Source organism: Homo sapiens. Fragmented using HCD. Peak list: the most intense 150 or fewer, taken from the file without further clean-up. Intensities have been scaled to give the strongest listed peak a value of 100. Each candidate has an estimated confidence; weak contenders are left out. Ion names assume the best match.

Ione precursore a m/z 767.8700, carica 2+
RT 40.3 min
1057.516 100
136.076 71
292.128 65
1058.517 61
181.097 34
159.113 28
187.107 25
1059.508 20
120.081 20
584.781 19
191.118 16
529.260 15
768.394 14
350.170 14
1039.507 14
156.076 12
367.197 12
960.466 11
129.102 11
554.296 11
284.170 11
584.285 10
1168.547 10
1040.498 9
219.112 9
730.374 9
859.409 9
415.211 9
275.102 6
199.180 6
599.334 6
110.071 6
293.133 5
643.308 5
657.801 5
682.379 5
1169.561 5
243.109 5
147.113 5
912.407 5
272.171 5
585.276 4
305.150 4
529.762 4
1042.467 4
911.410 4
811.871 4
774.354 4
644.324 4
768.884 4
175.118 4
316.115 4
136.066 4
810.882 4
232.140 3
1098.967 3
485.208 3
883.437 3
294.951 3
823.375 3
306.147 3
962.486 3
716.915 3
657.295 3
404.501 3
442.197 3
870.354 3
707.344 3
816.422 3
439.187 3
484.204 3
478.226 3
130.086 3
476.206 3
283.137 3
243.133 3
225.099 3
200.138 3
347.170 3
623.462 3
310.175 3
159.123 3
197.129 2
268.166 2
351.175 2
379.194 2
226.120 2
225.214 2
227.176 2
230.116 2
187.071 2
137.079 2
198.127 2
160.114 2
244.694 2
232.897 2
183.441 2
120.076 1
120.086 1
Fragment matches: {"147.113": "y1 +K", "284.170": "y2 +H", "415.211": "y3 +M", "599.334": "y5 +AL", "730.374": "y6 +M", "859.409": "y7 +E", "960.466": "y8 +T", "1057.516": "y9 +P", "529.260": "y9^2", "187.107": "b2 +SV", "350.170": "b3 +Y", "478.226": "b4 +Q", "129.102": "y1-H2O", "130.086": "y1-NH3", "1039.507": "y9-H2O", "1168.547": "y10-NH3", "584.285": "y10-H2O^2", "584.781": "y10-NH3^2", "159.113": "a2", "226.120": "int(QP)", "292.128": "int(YQ)", "643.308": "int(PTEMAL)", "110.071": "H immonium", "136.076": "Y immonium", "137.079": "Y immonium iso1", "160.114": "a2 iso1", "293.133": "int(YQ) iso1", "351.175": "b3 iso1", "529.762": "y9^2 iso1", "1058.517": "y9 iso1"}
Sequence: SVYQPTEMALMHK (confident, 99%)
Monoisotopic mass: 1533.7320 Da
Precursor error: -4.2 ppm
Share of listed intensity explained: 60%
From protein: G-protein coupled receptor family C group 5 member C (GPRC5C, Q9NQ84)
Organism: Homo sapiens
Measured neutral mass: 1533.725 Da
Residues whose order the peaks leave open: S1-V2, A9-L10